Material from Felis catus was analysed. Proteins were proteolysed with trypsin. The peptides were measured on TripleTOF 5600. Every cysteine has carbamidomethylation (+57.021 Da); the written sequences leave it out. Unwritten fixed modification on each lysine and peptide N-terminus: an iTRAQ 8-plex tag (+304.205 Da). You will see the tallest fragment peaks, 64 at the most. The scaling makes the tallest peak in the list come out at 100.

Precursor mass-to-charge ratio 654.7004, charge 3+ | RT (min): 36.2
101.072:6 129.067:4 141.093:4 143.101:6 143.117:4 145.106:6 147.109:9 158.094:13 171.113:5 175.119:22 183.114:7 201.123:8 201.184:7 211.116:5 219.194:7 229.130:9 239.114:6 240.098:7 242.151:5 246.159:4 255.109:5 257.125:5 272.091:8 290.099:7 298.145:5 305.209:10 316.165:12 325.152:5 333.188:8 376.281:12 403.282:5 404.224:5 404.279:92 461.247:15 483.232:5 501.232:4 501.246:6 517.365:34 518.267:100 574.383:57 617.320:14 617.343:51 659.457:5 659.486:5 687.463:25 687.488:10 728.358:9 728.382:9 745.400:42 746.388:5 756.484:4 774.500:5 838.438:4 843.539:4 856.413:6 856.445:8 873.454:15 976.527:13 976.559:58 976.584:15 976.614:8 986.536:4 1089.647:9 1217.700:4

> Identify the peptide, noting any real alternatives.
VIGLSSDLQQVGGASAR - high

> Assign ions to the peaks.
internal GA (129.067); internal IG-CO (143.117); y1-NH3 (158.094); internal IG (171.113); y1 (175.119); internal LS-H2O (183.114); internal LS (201.123); y2-NH3 (229.130); internal LQ (242.151); y2 (246.159); internal QQ (257.125); internal SSD (290.099); y3-NH3 (316.165); y3 (333.188); a1 (376.281); y4 (404.224); b1 (404.279); y5 (461.247); y6-NH3 (501.246); b2 (517.365); y6 (518.267); b3 (574.383); y7 (617.343); b4 (687.463); y8-NH3 (728.358); y8 (745.400); b5-H2O (756.484); b5 (774.500); y9-NH3 (856.413); y9 (873.454); b7 (976.559); y10 (986.536); b8 (1089.647); b9 (1217.700)

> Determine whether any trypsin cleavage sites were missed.
No missed sites.

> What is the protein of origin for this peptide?
Eukaryotic translation initiation factor 3 subunit F (EIF3F, A0ABI7ZN40), residues 274 to 290.

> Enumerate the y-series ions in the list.
y1, y2, y3, y4, y5, y6, y7, y8, y9 and y10.

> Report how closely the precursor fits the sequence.
Calc. m/z 654.7022, error -2.8 ppm.